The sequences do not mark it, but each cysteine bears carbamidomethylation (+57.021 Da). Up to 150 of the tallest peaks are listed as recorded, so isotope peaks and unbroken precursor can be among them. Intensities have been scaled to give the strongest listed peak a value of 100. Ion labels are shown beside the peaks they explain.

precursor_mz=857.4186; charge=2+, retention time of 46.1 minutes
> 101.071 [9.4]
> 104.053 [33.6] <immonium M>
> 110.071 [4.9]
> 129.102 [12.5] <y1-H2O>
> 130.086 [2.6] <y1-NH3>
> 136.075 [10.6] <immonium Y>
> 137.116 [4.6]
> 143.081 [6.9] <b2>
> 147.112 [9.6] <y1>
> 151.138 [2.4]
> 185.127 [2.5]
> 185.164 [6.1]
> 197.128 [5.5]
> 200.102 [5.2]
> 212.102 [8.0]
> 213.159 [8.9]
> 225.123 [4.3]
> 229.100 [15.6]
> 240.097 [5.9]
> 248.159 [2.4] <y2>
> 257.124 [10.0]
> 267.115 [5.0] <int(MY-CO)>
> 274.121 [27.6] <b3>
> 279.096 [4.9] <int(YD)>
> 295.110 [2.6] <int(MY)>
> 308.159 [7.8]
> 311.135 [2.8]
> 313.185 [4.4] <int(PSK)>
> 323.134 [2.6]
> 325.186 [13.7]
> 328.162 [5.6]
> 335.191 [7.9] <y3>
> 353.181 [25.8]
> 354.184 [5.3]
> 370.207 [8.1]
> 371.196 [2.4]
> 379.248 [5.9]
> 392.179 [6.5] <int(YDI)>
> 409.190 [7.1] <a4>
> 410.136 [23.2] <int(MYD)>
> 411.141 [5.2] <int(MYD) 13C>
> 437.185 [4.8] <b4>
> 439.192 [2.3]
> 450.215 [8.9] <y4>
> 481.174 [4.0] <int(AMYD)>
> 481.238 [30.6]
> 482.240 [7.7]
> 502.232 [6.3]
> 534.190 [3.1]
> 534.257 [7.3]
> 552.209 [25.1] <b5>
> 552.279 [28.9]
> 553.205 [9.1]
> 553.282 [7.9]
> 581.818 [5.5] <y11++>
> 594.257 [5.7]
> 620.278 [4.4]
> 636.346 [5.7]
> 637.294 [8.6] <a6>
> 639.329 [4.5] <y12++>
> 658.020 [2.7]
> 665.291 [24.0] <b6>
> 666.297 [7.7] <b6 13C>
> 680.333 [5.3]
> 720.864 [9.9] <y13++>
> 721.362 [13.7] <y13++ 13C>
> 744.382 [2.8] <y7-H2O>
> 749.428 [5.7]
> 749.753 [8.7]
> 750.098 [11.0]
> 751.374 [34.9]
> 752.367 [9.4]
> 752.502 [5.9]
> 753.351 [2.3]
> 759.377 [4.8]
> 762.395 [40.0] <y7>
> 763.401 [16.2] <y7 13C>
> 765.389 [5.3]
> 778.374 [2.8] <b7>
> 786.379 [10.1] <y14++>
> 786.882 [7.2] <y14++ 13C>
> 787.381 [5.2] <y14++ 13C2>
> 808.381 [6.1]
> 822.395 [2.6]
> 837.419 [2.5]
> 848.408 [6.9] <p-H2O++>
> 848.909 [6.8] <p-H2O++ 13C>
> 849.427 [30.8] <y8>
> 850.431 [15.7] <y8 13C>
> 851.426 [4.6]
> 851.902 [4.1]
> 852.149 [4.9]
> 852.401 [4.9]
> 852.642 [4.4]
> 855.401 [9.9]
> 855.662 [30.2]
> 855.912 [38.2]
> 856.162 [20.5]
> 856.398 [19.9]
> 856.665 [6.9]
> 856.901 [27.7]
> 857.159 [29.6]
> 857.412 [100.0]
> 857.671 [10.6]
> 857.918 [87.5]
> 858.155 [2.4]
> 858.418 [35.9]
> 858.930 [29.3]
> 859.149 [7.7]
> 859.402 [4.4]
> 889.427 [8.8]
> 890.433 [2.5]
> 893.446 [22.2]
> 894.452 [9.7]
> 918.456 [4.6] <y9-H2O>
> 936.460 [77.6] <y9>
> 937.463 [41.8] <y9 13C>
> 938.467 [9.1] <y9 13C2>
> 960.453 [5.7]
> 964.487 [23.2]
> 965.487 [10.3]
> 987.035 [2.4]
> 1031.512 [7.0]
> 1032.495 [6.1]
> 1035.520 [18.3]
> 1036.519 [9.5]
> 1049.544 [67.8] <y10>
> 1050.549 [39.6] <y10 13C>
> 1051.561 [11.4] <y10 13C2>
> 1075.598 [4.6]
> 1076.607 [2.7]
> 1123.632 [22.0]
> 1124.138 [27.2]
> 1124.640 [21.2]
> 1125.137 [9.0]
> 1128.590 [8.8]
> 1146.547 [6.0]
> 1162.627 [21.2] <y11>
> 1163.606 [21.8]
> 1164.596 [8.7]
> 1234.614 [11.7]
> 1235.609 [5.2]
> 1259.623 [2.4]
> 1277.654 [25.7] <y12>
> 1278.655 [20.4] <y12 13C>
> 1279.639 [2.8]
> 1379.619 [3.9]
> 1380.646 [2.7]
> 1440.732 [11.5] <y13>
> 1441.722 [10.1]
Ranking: {"AAMYDIISSPSKDSTK": "confident"}
Precursor mass error: -3.8 ppm | Protein: Nipped-B-like protein (NIPBL, Q6KC79) | Organism: Homo sapiens | Observed mass: 1712.823 Da | Order taken from the database: P10-K12

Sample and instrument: The sample was obtained from Homo sapiens. The sample: extract: whole proteome; method: triplex SILAC (light/medium/heavy), basic reversed-phase fractionation, Q Exactive; silac mix: light lenalidomide 1 uM, medium lenalidomide 10 uM, heavy DMSO; fraction: 06. Digestion of the proteins employed trypsin. The method of fragmentation was HCD.